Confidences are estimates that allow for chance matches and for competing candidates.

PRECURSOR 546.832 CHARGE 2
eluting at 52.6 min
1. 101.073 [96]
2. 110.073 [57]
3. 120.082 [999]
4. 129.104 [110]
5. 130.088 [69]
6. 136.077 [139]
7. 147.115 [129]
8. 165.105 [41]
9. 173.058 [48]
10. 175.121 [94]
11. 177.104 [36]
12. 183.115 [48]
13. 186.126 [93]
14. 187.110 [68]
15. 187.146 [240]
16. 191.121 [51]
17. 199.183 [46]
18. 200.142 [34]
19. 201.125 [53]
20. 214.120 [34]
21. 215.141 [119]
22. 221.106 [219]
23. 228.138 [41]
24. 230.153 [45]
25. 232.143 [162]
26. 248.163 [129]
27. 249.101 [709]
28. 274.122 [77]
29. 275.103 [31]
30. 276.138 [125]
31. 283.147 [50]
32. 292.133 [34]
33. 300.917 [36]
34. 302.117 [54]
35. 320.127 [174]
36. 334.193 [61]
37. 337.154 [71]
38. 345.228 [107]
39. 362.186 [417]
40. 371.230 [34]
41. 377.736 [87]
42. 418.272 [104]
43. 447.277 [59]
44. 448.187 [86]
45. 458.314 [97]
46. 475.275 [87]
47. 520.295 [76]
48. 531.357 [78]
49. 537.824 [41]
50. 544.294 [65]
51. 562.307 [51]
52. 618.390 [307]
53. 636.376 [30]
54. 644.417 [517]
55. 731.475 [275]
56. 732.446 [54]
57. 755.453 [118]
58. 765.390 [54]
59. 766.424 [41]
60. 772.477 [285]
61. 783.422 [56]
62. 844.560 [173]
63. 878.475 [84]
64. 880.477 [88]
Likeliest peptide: (pyro)-QHLLSLGLTK - 99%
Modifications: cyclisation to pyroglutamate on the N-terminus
Elemental formula: C50H85N13O14
Explained intensity: 41%
Observed mass: 1091.649 Da
Assignments: 147.115 y1, 248.163 y2, 418.272 y4, 531.357 y5, 618.390 y6, 731.475 y7, 844.560 y8, 249.101 b2, 362.186 b3, 475.275 b4, 562.307 b5, 129.104 y1-18, 130.088 y1-17, 230.153 y2-18, 544.294 b5-18, 221.106 a2, 334.193 a3, 447.277 a4, 537.824 precursor-18^2, 371.230 int LSLG, 101.073 imm Q, 110.073 imm H
Another precursor seems to contribute: DGFQVSLIGR/2 at m/z 546.30, with 173.058 b2, 175.121 y1, 232.143 y2, 320.127 b3, 345.228 y3, 448.187 b4, 458.314 y4, 644.417 y6, 772.477 y7

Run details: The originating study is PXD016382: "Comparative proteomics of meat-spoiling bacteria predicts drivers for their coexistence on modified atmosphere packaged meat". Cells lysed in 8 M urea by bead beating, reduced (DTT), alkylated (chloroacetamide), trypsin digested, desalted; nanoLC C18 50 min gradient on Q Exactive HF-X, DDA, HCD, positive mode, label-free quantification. Sample details: material: bacterial cells; medium: meat simulation medium; time: exponential growth phase. Proteins were digested with trypsin. Spectra from Q Exactive HF-X, fragmentation method HCD.